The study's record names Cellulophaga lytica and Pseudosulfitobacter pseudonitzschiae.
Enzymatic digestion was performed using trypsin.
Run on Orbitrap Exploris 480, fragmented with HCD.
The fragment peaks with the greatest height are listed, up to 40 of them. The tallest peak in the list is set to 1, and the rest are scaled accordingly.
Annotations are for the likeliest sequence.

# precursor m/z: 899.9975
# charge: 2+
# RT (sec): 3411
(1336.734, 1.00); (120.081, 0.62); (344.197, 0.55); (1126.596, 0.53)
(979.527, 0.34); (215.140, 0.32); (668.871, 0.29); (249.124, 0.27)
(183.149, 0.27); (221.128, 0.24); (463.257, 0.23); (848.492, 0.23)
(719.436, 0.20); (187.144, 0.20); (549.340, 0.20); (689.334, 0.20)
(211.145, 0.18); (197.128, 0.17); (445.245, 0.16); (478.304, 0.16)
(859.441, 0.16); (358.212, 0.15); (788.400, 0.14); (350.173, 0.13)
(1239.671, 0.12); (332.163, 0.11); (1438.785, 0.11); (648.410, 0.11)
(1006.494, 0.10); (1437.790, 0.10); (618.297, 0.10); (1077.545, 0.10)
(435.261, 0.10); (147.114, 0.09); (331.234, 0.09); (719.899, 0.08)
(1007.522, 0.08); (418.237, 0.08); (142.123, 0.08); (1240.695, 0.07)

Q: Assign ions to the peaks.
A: y1 +K 147.114, y3 +AI 331.234, y4 +F 478.304, y5 +A 549.340, y6 +V 648.410, y7 +A 719.436, y8 +E 848.492, y9 +M 979.527, y10 +F 1126.596, y11 +I 1239.671, y12 +P 1336.734, y12 2+ 668.871, y13 +T 1437.790, b2 +LT 215.140, b4 +FT 463.257, b2-H2O 197.128, b3-H2O 344.197, b4-H2O 445.245, a2 187.144, a4 435.261, PI-CO internal 183.149, PI internal 211.145, TF-CO internal 221.128, TF internal 249.124, TFT-H2O internal 332.163, TFT internal 350.173, PIF internal 358.212, PIFME internal 618.297, PIFMEA internal 689.334, imm. F 120.081, y13 M+1 1438.785

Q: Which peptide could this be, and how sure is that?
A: LTFTPIFMEAVAFAIK (99%)

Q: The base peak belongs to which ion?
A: The m/z 1336.734 peak is y12, meaning the last 12 residues (PIFMEAVAFAIK), charge 1+.

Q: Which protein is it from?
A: Dihydrolipoamide acetyltransferase component of pyruvate dehydrogenase complex (Celly_0487, F0R9Z3, Cellulophaga lytica), residues 270 to 285.